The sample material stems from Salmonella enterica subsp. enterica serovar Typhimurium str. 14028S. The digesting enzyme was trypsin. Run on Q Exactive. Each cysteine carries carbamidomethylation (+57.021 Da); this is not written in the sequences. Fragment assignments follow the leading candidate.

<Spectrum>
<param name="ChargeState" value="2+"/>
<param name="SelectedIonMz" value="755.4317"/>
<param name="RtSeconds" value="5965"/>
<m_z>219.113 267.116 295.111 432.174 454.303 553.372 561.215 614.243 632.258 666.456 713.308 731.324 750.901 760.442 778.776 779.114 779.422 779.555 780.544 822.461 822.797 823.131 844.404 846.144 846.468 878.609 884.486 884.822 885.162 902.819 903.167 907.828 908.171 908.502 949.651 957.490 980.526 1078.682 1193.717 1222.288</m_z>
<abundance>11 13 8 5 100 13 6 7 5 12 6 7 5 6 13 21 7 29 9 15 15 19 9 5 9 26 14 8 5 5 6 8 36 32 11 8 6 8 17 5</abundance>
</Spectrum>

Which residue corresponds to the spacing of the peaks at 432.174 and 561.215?
The spacing of 129.041 matches glutamate (E), whose residue mass is 129.043.

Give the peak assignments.
y4+ = 454.303, y5+ +V = 553.372, y6+ +L = 666.456, y8+ +VI = 878.609, y9+ +A = 949.651, y10+ +E = 1078.682, y11+ +D = 1193.717, b5+ = 432.174, b6+ +E = 561.215, b7+ +A = 632.258, b8+ +V = 731.324, b9+ +I = 844.404, b10+ +L = 957.490, b7-H2O+ = 614.243, b8-H2O+ = 713.308

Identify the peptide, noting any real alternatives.
ASGTDEAVILVPPIK
Estimated confidence: almost certain, 99%